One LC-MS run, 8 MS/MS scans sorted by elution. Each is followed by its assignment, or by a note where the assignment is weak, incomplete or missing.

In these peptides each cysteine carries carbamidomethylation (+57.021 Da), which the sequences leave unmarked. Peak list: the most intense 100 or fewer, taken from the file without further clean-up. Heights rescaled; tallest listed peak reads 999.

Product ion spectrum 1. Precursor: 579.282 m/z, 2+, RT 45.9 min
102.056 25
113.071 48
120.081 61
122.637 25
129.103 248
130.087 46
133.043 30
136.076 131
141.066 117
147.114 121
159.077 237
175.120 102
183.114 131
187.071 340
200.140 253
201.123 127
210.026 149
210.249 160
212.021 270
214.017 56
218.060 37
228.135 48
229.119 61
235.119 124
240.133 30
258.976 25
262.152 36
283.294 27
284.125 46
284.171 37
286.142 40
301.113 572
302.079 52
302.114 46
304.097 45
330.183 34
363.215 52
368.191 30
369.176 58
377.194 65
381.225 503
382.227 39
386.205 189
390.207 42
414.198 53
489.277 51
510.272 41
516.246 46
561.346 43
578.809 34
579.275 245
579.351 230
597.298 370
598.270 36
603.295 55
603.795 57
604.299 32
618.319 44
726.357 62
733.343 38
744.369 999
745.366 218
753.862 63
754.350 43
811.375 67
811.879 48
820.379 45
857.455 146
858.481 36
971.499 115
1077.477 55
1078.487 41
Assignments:
  147.114 y1
  284.171 y2
  381.225 y3
  510.272 y4
  597.298 y5
  744.369 y6
  857.455 y7
  971.499 y8
  187.071 b2
  301.113 b3
  414.198 b4
  129.103 y1-H2O
  130.087 y1-NH3
  363.215 y3-H2O
  726.357 y6-H2O
  159.077 a2
  386.205 a4
  200.140 int NI-CO
  228.135 int NI
  235.119 int PH
  102.056 E immonium
  120.081 F immonium
  302.114 b3 iso1
  382.227 y3 iso1
  745.366 y6 iso1
Proposed peptide: GENIFSEPHK [almost certain, 99%]
Modifications: none; Bond coverage: 8 of 9; Protein match: Acyl-ACP thioesterase (BSQ49_02920, A0A3Q8CBJ0); Residues the ladder does not order: G1-E2

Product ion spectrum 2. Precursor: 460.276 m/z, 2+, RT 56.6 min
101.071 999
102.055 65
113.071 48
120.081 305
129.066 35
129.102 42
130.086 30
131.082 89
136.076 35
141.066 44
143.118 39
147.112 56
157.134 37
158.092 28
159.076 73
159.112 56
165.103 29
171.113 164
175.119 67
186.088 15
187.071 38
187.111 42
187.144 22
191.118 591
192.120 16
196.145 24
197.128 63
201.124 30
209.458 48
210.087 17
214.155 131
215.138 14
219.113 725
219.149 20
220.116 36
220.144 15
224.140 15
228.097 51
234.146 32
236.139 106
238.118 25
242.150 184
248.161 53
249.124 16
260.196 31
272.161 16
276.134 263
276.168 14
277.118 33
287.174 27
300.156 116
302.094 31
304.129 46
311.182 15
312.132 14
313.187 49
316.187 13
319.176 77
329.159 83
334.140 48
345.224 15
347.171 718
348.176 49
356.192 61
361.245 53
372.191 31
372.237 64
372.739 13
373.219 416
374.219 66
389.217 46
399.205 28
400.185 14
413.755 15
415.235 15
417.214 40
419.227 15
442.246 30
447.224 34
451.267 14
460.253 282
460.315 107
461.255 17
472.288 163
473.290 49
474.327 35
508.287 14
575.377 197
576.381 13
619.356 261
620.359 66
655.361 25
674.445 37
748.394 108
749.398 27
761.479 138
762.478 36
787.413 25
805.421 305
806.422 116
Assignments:
  147.112 y1
  260.196 y2
  361.245 y3
  474.327 y4
  575.377 y5
  674.445 y6
  761.479 y7
  159.076 b2
  129.102 y1-H2O
  130.086 y1-NH3
  372.237 y7-H2O^2
  141.066 b2-H2O
  228.097 b3-H2O
  131.082 a2
  451.267 prec-H2O^2
  372.739 y7-H2O^2 iso1
  576.381 y5 iso1
  762.478 y7 iso1
Proposed peptide: GTSVTLTIK [highly likely, 90%]
Modifications: none; Bond coverage: 7 of 8; Residues the ladder does not order: G1-T2
Further peaks fit a co-eluting peptide: LGEFVPTR (2+), giving b2 171.113, y1 175.119, y2 276.168, b3 300.156, y3 373.219, b4 447.224, y4 472.288, y5 619.356, y6 748.394, y7 805.421

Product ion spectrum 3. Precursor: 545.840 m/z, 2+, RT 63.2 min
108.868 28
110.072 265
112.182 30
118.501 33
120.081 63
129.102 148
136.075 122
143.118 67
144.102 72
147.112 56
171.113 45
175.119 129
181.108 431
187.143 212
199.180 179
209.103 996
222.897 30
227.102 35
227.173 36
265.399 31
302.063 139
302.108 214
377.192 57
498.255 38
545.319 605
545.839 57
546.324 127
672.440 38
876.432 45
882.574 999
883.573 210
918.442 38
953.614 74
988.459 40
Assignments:
  175.119 y1
  672.440 y6
  882.574 y8
  953.614 y9
  209.103 b2
  181.108 a2
  545.839 prec^2
  110.072 H immonium
  883.573 y8 iso1
Proposed peptide: HAPISVLVVR [highly likely, 90%]
Modifications: none; Bond coverage: 4 of 9; Protein match: Universal stress protein UspA (BSQ49_10325, A0A3S6QR11); Residues the ladder does not order: P3-I4, S5-V9

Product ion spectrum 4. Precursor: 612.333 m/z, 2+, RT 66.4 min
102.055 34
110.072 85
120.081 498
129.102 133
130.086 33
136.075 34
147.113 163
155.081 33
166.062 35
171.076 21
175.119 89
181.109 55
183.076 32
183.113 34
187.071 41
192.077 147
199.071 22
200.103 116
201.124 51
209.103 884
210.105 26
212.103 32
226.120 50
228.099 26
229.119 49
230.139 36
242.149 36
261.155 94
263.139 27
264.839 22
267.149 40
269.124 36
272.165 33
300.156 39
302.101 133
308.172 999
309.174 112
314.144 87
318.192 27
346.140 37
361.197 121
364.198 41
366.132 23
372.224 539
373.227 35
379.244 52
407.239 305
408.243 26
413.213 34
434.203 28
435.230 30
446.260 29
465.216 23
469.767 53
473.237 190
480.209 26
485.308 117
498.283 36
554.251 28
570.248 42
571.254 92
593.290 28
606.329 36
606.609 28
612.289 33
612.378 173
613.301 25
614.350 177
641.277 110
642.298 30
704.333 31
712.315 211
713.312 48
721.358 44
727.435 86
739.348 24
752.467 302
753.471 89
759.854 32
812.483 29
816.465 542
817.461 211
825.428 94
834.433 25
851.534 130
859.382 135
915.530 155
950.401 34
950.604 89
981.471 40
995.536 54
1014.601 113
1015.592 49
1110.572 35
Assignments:
  147.113 y1
  372.224 y3
  485.308 y4
  614.350 y5
  727.435 y6
  469.767 y8^2
  995.536 y9
  498.283 y9^2
  1110.572 y10
  229.119 b2
  739.348 b7
  129.102 y1-H2O
  130.086 y1-NH3
  480.209 b5-NH3
  593.290 b6-NH3
  721.358 b7-H2O
  834.433 b8-H2O
  201.124 a2
  102.055 E immonium
  373.227 y3 iso1
Proposed peptide: LDGPNLEIPQK [almost certain, 99%]
Modifications: none; Bond coverage: 8 of 10; Protein match: Carboxyltransferase domain-containing protein (BSQ49_01280, A0A3Q8CWY4); Residues the ladder does not order: P4-N5, P9-Q10
Further peaks fit a co-eluting peptide: AHVVPIAQM(ox)IK (2+), giving b2 209.103, b3 308.172, b4 407.239, y5 606.329, y7 816.465, y8 915.530, y9 1014.601

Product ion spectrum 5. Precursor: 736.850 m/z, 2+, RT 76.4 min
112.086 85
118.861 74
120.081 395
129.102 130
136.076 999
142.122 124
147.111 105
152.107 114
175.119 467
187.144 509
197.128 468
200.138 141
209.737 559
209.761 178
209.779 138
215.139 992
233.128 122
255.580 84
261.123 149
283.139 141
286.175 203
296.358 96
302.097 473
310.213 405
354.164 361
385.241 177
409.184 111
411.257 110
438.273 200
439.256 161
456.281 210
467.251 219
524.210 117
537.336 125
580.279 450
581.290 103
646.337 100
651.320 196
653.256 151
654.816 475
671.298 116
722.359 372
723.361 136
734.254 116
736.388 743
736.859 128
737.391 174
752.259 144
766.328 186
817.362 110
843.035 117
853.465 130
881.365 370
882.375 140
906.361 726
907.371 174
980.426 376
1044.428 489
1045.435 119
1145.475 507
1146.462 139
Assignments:
  175.119 y1
  409.184 y3
  524.210 y4
  653.256 y5
  881.365 y7
  1044.428 y8
  1145.475 y9
  215.139 b2
  817.362 y7-CH4SO
  980.426 y8-CH4SO
  671.298 y11-H2O^2
  197.128 b2-H2O
  310.213 b3-H2O
  411.257 b4-H2O
  187.144 a2
  112.086 R-NH3 immonium
  136.076 Y immonium
  882.375 y7 iso1
  1045.435 y8 iso1
Proposed peptide: LTLTYDLEDSM(ox)R [almost certain, 99%]
Modifications: oxidation on M11; Bond coverage: 8 of 11; Protein match: Bifunctional purine biosynthesis protein PurH (purH, A0A3Q8CX91); Residues the ladder does not order: L1-T2, D6-L7, S10-M11

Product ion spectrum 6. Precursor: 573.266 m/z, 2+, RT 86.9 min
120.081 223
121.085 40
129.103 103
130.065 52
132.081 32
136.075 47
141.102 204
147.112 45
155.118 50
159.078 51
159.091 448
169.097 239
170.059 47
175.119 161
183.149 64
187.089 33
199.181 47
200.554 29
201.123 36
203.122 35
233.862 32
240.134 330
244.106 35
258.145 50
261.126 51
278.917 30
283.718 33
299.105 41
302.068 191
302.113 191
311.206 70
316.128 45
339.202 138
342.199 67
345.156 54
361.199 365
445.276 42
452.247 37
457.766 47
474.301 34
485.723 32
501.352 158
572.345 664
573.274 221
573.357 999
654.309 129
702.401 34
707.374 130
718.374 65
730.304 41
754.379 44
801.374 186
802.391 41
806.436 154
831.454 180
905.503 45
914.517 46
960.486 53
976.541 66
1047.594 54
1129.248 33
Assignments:
  147.112 y1
  452.247 y4
  654.309 y6
  801.374 y7
  159.078 b2
  345.156 b3
  129.103 y1-H2O
  485.723 y8-NH3^2
  120.081 F immonium
  159.091 W immonium
  121.085 F immonium iso1
Proposed peptide: TGWFSDTFGK [almost certain, 99%]
Modifications: none; Bond coverage: 5 of 9; Protein match: Malate permease (BSQ49_01865, A0A3Q8C8P4); Residues the ladder does not order: T1-G2, S5-D6, T7-G9

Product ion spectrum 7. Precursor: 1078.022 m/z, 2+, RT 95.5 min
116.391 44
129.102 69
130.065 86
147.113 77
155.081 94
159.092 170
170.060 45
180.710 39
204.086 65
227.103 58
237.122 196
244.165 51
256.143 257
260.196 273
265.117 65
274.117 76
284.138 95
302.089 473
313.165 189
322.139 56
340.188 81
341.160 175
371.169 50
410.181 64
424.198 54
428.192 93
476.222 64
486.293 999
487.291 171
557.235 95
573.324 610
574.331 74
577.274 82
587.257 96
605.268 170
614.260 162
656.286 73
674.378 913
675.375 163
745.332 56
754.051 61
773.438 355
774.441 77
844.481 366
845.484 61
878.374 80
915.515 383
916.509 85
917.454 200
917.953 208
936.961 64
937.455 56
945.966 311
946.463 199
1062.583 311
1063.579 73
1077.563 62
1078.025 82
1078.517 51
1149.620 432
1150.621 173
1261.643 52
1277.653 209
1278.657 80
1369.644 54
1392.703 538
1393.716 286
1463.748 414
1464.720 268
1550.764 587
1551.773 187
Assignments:
  147.113 y1
  260.196 y2
  486.293 y4
  573.324 y5
  674.378 y6
  773.438 y7
  844.481 y8
  915.515 y9
  1062.583 y10
  1149.620 y11
  1392.703 y13
  1463.748 y14
  1550.764 y15
  917.454 y17^2
  945.966 y18^2
  265.117 b2
  322.139 b3
  605.268 b5
  878.374 b8
  129.102 y1-H2O
  936.961 y18-H2O^2
  587.257 b5-H2O
  745.332 b7-H2O
  237.122 a2
  577.274 a5
  1078.025 prec^2
  155.081 int GP
  227.103 int PE
  256.143 int PW-CO
  274.117 int WS
  284.138 int PW
  340.188 int PEL
  341.160 int GPW
  371.169 int PWS
  428.192 int GPWS
  557.235 int PWSAD
  159.092 W immonium
  574.331 y5 iso1
  675.375 y6 iso1
  774.441 y7 iso1
  845.484 y8 iso1
  917.953 y17^2 iso1
  937.455 y18-H2O^2 iso1
  946.463 y18^2 iso1
  1063.579 y10 iso1
  1078.517 prec^2 iso1
  1150.621 y11 iso1
  1393.716 y13 iso1
  1551.773 y15 iso1
Proposed peptide: TYGPWSADQSFAAVTSPELK [almost certain, 99%]
Modifications: none; Bond coverage: 16 of 19; Residues the ladder does not order: T1-Y2, P4-W5, P17-E18

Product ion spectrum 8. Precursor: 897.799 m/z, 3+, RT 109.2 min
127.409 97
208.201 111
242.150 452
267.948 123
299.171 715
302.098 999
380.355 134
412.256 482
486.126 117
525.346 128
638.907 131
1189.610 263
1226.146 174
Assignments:
  1189.610 y10
  242.150 b2
  299.171 b3
  412.256 b4
  525.346 b5
  302.098 int ADD
Proposed peptide: IQGLIQGADDYVTKPFNPLEVM(ox)AR [about even, 60%]

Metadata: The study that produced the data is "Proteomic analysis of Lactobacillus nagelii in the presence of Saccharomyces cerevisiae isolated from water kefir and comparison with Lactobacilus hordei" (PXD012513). Label-free proteomics of water kefir lactic acid bacteria (Lactobacillus nagelii and Lactobacillus hordei) grown alone or in co-culture with Saccharomyces cerevisiae, to predict metabolic exchange between bacteria and yeast. Cultures were grown in water kefir medium for 10 h in triplicate; this dataset holds a single-culture L. hordei run. Sample details: organism: Liquorilactobacillus hordei; strain: TMW 1.1822; material: whole culture cells; treatment: none (single culture); time: 10 hour; medium: water kefir medium. Protease used: trypsin. Spectra were acquired by HCD fragmentation; the instrument was Q Exactive HF.